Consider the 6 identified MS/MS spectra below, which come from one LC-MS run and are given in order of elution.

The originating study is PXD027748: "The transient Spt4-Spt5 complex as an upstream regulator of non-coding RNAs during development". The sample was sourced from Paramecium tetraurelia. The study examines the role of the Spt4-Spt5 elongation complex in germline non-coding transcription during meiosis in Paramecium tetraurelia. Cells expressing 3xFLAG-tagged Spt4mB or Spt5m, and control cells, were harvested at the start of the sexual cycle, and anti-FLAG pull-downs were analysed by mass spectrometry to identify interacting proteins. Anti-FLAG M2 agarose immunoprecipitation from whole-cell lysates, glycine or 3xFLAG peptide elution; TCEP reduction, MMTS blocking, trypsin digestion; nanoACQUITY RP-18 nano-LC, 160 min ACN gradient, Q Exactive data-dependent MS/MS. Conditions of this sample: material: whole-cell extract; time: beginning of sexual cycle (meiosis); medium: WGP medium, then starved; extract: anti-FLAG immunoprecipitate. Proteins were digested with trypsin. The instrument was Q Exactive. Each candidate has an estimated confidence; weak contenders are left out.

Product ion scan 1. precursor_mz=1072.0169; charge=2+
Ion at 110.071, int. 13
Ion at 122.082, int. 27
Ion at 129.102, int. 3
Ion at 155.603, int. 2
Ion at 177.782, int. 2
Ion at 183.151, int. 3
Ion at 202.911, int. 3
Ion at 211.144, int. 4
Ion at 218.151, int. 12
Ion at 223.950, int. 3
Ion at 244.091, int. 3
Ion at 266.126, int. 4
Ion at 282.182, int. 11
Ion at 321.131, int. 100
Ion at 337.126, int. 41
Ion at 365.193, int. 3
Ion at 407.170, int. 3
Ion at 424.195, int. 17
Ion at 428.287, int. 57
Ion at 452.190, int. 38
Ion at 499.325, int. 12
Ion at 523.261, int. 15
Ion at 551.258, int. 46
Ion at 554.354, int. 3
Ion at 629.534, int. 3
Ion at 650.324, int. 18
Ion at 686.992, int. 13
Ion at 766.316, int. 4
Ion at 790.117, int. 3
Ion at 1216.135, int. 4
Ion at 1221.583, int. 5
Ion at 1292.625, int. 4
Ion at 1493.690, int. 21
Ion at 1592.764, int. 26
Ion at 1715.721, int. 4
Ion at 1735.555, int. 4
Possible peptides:
* ADQHVVSNASCTTNCLAPLAK	0.90
Molecular formula: C88H147N27O31S2 | Monoisotopic mass: 2142.0198 Da | Intensity explained: 60% | Bonds covered: 9 of 20 | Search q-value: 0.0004
Fragment matches: 110.071 (immonium H); 129.102 (y1-H2O); 183.151 (int(PL-CO)); 211.144 (int(PL)); 218.151 (y2); 244.091 (int(DQ)); 266.126 (int(QH)); 282.182 (int(LAP)); 365.193 (int(QHV)); 424.195 (a4); 428.287 (y4); 452.190 (b4); 499.325 (y5); 523.261 (a5); 551.258 (b5); 650.324 (b6); 766.316 (b15++); 1221.583 (y12); 1292.625 (y13); 1493.690 (y15); 1592.764 (y16); 1715.721 (b17)

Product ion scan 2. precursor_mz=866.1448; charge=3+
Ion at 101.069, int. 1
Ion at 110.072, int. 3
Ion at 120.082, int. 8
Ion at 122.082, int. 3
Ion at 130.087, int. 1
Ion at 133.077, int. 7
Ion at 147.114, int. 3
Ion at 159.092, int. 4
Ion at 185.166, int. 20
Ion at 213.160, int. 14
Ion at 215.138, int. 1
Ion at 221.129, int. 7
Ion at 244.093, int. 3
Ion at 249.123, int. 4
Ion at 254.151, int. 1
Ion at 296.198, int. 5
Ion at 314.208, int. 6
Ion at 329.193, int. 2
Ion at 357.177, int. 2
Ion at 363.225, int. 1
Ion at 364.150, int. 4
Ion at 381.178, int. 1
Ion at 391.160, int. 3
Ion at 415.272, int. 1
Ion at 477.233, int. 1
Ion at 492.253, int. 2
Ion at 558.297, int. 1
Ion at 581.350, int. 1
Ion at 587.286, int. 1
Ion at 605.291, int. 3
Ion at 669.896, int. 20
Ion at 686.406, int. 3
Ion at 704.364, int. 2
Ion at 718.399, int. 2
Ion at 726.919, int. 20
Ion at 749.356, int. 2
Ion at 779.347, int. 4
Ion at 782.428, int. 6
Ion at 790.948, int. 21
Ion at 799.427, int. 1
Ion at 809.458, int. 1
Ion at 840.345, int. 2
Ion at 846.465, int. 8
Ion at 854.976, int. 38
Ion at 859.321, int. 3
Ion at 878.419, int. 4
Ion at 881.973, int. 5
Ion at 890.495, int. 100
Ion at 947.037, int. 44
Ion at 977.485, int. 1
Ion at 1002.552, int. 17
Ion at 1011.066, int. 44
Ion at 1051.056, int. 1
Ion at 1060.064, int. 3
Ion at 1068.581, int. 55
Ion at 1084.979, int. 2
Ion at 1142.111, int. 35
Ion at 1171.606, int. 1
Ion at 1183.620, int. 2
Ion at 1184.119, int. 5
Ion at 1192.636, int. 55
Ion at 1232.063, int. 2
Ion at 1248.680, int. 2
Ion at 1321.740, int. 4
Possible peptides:
* VLTFDQLAQQNPTGTGTILLRGPR	0.90
Molecular formula: C114H190N34O35 | Monoisotopic mass: 2595.4133 Da | Intensity explained: 88% | Bonds covered: 11 of 23 | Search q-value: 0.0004
Fragment matches: 120.082 (immonium F); 185.166 (a2); 213.160 (b2); 215.138 (int(LT)); 221.129 (int(TF-CO)); 244.093 (int(DQ)); 249.123 (int(TF)); 296.198 (b3-H2O); 314.208 (b3); 329.193 (y3); 357.177 (int(DQL)); 364.150 (int(TFD)); 391.160 (int(FDQ)); 477.233 (int(LTFD)); 558.297 (b5-H2O); 581.350 (y5-NH3); 669.896 (y13++); 704.364 (b6); 718.399 (y14-NH3++); 726.919 (y14++); 782.428 (y15-NH3++); 790.948 (y15++); 846.465 (y16-NH3++); 854.976 (y16++); 890.495 (y17++); 947.037 (y18++); 1002.552 (y19-NH3++); 1011.066 (y19++); 1060.064 (y20-NH3++); 1068.581 (y20++); 1142.111 (y21++); 1184.119 (y22-NH3++); 1192.636 (y22++)

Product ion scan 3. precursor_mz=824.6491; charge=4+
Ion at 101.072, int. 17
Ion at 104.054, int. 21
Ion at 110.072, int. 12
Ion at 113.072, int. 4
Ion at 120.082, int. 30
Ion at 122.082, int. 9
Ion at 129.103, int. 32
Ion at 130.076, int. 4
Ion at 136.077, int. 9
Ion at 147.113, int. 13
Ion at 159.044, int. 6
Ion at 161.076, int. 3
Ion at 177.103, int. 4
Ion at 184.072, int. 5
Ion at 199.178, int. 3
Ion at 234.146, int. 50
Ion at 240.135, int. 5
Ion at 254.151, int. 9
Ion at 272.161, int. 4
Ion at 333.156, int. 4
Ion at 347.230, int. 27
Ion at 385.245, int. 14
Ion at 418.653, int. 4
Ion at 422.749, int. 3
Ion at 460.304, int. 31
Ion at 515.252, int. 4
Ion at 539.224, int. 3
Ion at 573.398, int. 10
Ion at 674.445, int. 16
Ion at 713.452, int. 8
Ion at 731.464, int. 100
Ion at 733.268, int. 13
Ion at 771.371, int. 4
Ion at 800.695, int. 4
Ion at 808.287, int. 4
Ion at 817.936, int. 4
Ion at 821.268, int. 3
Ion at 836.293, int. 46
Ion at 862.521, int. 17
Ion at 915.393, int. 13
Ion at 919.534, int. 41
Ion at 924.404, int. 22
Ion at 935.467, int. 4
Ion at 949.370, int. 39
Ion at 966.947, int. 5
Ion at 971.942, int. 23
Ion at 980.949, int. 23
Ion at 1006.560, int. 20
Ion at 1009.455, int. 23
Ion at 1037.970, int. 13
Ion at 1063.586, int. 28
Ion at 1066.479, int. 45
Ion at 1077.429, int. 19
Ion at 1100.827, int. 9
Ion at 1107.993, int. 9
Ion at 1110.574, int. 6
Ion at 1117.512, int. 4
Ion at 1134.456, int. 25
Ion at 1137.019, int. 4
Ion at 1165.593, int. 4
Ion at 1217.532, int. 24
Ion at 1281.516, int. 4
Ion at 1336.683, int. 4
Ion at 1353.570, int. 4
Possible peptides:
* KEAEGCDCLQGFQITHSLGGGTGSGMGTLLISK	0.99
Molecular formula: C138H227N39O48S3 | Monoisotopic mass: 3294.5683 Da | Intensity explained: 87% | Bonds covered: 22 of 32 | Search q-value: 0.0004
Fragment matches: 101.072 (immonium Q); 104.054 (immonium M); 110.072 (immonium H); 120.082 (immonium F); 129.103 (y1-H2O); 147.113 (y1); 234.146 (y2); 240.135 (b2-H2O); 254.151 (int(GTL-H2O)); 272.161 (int(GTL)); 333.156 (int(QGF)); 347.230 (y3); 385.245 (int(GTLL)); 418.653 (b8++); 422.749 (y8-H2O++); 515.252 (b5); 539.224 (b10++); 573.398 (y5); 674.445 (y6); 713.452 (y7-H2O); 731.464 (y7); 733.268 (b7); 836.293 (b8); 862.521 (y8); 915.393 (b17-H2O++); 919.534 (y9); 924.404 (b17++); 949.370 (b9); 971.942 (b18-H2O++); 980.949 (b18++); 1006.560 (y10); 1009.455 (b19++); 1037.970 (b20++); 1063.586 (y11); 1066.479 (b21++); 1077.429 (b10); 1107.993 (b22-H2O++); 1134.456 (b11); 1137.019 (b23-NH3++); 1165.593 (y24-NH3++); 1217.532 (b25++); 1281.516 (b12); 1353.570 (b28-NH3++)

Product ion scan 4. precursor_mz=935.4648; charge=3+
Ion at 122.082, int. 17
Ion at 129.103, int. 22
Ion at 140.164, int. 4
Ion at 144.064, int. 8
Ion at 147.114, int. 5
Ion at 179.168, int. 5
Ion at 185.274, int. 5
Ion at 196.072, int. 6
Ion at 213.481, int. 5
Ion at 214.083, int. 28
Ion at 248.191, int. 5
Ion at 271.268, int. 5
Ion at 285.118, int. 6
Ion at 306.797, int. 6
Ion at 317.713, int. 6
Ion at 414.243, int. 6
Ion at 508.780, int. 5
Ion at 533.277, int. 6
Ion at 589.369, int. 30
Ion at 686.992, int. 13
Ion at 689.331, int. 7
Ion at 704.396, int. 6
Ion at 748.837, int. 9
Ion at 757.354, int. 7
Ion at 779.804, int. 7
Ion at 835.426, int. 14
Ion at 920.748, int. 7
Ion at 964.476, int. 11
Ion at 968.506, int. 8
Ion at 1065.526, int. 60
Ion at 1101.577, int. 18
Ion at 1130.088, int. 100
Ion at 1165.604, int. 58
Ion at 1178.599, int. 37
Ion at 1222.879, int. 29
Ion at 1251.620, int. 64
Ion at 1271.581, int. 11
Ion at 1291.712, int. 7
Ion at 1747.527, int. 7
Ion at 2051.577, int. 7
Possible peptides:
* GSSAGDAGGAGDRVINQLLTEMDGVSAKK	0.90
Molecular formula: C114H194N36O44S | Monoisotopic mass: 2803.3770 Da | Intensity explained: 74% | Bonds covered: 13 of 28 | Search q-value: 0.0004 | Source protein: Uncharacterized protein (GSPATT00021903001, A0E0B8)
Fragment matches: 129.103 (y1-H2O); 147.114 (y1); 214.083 (b3-H2O); 285.118 (b4-H2O); 589.369 (y6); 704.396 (y7); 748.837 (b17-NH3++); 757.354 (b17++); 835.426 (y8); 964.476 (y9); 1065.526 (y10); 1101.577 (y21++); 1130.088 (y22++); 1165.604 (y23++); 1178.599 (y11); 1251.620 (y25++); 1271.581 (b15); 1291.712 (y12)

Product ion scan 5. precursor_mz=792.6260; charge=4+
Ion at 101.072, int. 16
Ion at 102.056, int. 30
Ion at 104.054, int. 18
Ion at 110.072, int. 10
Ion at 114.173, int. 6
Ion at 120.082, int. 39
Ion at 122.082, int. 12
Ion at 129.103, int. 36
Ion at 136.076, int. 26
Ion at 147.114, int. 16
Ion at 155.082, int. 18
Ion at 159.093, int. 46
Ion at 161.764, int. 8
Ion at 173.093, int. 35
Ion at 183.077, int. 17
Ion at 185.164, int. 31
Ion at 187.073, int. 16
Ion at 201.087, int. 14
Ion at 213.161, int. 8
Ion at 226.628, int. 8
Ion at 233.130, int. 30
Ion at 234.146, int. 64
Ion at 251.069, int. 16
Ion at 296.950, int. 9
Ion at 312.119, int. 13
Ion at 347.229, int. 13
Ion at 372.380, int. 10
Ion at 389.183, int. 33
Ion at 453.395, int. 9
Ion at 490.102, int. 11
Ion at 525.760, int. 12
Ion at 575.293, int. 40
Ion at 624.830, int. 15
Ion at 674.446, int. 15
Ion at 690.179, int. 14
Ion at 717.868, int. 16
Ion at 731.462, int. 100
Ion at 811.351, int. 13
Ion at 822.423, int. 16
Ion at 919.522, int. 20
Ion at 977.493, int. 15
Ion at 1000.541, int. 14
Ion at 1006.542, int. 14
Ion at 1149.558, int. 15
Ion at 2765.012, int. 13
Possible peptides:
* EAEGCDCLQGFQITHSLGGGTGSGMGTLLISK	0.90
Molecular formula: C132H215N37O47S3 | Monoisotopic mass: 3166.4733 Da | Intensity explained: 53% | Bonds covered: 8 of 31 | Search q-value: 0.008
Fragment matches: 101.072 (immonium Q); 102.056 (a1); 104.054 (immonium M); 110.072 (immonium H); 120.082 (immonium F); 129.103 (y1-H2O); 147.114 (y1); 173.093 (a2); 183.077 (b2-H2O); 187.073 (int(EG)); 201.087 (b2); 234.146 (y2); 312.119 (b3-H2O); 347.229 (y3); 674.446 (y6); 690.179 (b7-H2O); 731.462 (y7); 919.522 (y9); 1006.542 (y10)

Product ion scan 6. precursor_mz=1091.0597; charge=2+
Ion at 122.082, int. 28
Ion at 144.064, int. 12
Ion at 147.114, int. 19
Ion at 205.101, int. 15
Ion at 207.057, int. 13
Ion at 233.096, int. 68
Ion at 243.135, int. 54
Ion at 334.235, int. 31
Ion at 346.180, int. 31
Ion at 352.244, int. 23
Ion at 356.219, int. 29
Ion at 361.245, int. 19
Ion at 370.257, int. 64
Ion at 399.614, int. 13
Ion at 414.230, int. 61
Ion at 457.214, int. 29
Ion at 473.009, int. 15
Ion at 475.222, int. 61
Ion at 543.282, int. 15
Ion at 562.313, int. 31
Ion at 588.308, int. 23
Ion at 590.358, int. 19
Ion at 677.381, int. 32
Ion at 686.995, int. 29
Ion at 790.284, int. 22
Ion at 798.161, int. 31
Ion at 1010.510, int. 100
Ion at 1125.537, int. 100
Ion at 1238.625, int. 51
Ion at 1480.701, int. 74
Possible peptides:
* TMLELLNQLDGFESTQTIK	0.99
Molecular formula: C95H157N23O33S | Monoisotopic mass: 2180.1035 Da | Intensity explained: 59% | Bonds covered: 11 of 18 | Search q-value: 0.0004
Fragment matches: 147.114 (y1); 205.101 (a2); 233.096 (b2); 243.135 (int(LE)); 346.180 (b3); 356.219 (int(LEL)); 361.245 (y3); 457.214 (b4-H2O); 475.222 (b4); 588.308 (b5); 590.358 (y5); 677.381 (y6); 1010.510 (y9); 1125.537 (y10); 1238.625 (y11)